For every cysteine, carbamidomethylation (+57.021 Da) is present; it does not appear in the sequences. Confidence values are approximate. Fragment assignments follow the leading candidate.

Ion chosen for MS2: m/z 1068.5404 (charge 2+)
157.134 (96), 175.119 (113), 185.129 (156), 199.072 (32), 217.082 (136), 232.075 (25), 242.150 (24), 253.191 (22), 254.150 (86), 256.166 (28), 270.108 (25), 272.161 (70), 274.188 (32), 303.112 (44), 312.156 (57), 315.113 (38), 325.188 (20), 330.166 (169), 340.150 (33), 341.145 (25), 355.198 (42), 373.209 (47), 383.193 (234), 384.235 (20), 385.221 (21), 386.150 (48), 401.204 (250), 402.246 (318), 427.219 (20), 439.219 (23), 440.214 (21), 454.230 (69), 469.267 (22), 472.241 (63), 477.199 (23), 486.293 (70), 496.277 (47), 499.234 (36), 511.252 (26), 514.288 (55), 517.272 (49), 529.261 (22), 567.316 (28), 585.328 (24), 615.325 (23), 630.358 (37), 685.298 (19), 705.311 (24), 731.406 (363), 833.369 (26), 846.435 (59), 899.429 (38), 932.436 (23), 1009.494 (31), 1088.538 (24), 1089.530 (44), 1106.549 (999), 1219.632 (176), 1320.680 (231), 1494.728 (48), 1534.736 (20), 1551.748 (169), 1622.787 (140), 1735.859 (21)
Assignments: y1 +R at 175.119 | y2 +V at 274.188 | y3 +Q at 402.246 | y4 +D at 517.272 | y5 +L at 630.358 | y6 +T at 731.406 | y7 +D at 846.435 | y8 +Y at 1009.494 | y9 +P at 1106.549 | y10 +L at 1219.632 | y11 +T at 1320.680 | y3-H2O at 384.235 | y3-NH3 at 385.221 | y9-H2O at 1088.538 | y9-NH3 at 1089.530 | b9-H2O at 899.429 | internal IA-CO at 157.134 | internal IA at 185.129 | internal SE-H2O at 199.072 | internal SE at 217.082 | internal IAG at 242.150 | internal LSE-H2O at 312.156 | internal LSE at 330.166 | internal SEIA at 401.204 | internal PYDT at 477.199 | internal PYDTLD at 705.311
Assignment: (+43.01)-ALSEIAGMTLPYDTLDQVR
Conf.: confident
Alternatives: n/a
Mods: carbamylation on the N-terminus | Precursor mass error: +4.4 ppm | Intensity explained: 66% | Bond coverage: 11 of 18 | Protein match: NADH-ubiquinone oxidoreductase 75 kDa subunit, mitochondrial (NDUFS1, P28331) | Position in protein: 625-643 | Organism: Homo sapiens | Measured neutral mass: 2135.066 Da | Order not shown by the fragments: A1-M8

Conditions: The sample was taken from Homo sapiens. Sample details: clinical group: histologically normal; time: adult; material: heart; extract: SDS-PAGE gel protein fractionation; method: gel fractionation, LTQ Orbitrap Velos; fraction: 06. The peptides come from proteins digested with trypsin. Ions fragmented via HCD.